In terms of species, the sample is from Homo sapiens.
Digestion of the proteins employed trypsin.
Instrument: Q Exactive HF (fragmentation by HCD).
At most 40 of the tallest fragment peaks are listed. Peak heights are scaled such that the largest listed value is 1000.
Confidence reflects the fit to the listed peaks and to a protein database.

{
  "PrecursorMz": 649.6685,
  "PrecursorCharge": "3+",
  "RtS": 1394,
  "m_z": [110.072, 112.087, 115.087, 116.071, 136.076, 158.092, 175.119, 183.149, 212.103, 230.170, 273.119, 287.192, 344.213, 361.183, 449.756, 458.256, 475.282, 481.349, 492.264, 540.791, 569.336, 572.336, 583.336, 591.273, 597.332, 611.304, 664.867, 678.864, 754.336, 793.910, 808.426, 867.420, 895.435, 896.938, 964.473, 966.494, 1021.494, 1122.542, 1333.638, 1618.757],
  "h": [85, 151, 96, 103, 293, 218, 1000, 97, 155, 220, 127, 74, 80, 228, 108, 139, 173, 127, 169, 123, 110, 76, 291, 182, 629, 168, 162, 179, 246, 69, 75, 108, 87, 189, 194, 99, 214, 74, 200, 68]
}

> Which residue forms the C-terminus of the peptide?
Residue: arginine (R).

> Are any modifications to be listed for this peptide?
Yes. To report: a TMT 6/10/11-plex tag on the N-terminus.

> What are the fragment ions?
| m/z | ion |
|---|---|
| 112.087 | imm(R-NH3) |
| 136.076 | imm(Y) |
| 158.092 | y1-NH3 |
| 175.119 | y1 |
| 212.103 | internal-PN |
| 230.170 | whole tag |
| 273.119 | y2-NH3 |
| 287.192 | b1 |
| 344.213 | b2 |
| 361.183 | y3 |
| 458.256 | b3 |
| 492.264 | b8^2 |
| 540.791 | b9^2 |
| 591.273 | y5 |
| 597.332 | b10^2 |
| 678.864 | b11^2 |
| 754.336 | y6 |
| 793.910 | b13^2 |
| 808.426 | b6-NH3 |
| 867.420 | y7 |
| 964.473 | y8 |
| 966.494 | b8-NH3 |
| 1021.494 | y9 |
| 1122.542 | y10 |
| 1333.638 | y12 |

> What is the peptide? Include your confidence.
[TMT6plex]-GGNRPNTGPLYTEADR [99%]